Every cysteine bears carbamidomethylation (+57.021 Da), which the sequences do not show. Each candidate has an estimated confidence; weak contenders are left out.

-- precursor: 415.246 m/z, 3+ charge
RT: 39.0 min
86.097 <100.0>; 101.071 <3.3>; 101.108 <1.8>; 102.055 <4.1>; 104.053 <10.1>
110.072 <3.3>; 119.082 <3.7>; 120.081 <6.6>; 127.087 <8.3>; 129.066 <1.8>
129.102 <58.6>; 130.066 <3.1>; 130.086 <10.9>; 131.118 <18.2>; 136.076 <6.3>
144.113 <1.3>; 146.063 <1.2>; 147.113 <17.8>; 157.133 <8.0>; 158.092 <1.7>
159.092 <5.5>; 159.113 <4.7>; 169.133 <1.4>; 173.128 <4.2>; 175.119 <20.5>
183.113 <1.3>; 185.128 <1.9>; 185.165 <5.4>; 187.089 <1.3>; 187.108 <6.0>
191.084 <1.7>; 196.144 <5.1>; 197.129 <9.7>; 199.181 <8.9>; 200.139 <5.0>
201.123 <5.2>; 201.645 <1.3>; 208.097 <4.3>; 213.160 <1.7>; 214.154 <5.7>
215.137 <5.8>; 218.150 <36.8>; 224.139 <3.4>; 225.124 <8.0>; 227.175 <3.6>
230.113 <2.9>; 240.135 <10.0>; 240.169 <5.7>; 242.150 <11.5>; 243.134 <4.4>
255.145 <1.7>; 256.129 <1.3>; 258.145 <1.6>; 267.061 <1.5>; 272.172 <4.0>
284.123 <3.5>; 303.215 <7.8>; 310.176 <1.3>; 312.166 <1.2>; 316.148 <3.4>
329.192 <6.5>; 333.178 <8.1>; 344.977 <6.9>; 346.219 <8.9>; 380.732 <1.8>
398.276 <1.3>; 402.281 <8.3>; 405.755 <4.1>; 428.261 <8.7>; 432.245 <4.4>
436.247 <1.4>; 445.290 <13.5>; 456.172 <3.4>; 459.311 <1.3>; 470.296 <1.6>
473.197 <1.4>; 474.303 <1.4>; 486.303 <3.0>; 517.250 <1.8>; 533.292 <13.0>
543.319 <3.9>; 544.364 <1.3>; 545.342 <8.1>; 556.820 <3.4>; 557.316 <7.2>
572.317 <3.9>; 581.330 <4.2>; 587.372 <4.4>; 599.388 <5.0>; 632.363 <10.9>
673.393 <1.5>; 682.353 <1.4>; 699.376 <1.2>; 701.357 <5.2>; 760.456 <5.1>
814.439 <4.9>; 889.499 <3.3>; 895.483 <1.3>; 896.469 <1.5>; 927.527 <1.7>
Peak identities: 86.097 -> imm L/I, 101.071 -> imm Q, 101.108 -> imm K, 102.055 -> imm E, 129.102 -> y1-H2O, 130.086 -> y1-NH3, 147.113 -> y1, 200.139 -> y2-H2O, 201.123 -> y2-NH3, 214.154 -> a2, 218.150 -> y2, 224.139 -> b2-H2O, 225.124 -> b2-NH3, 242.150 -> b2, 258.145 -> y5-H2O 2+, 316.148 -> y3-NH3, 333.178 -> y3, 380.732 -> y7 2+, 432.245 -> y4, 436.247 -> y8-H2O 2+, 470.296 -> int. LEKV, 533.292 -> y5, 556.820 -> y10-H2O 2+, 557.316 -> y10-NH3 2+, 632.363 -> y6, 760.456 -> y7, 889.499 -> y8
Peptide: LQLEKVTVDAK
Match confidence: high, 99%
PTMs: none
Elemental formula: C55H98N14O18
Matched intensity: 50%
Bond coverage: 9 of 10
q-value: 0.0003
Observed mass: 1242.716 Da
Order taken from the database: L1-Q2

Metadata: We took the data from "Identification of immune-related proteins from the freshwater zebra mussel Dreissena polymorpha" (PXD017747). The sample comes from Dreissena polymorpha. Proteins were cut into peptides with trypsin. Measurements were performed with Q Exactive HF as the instrument.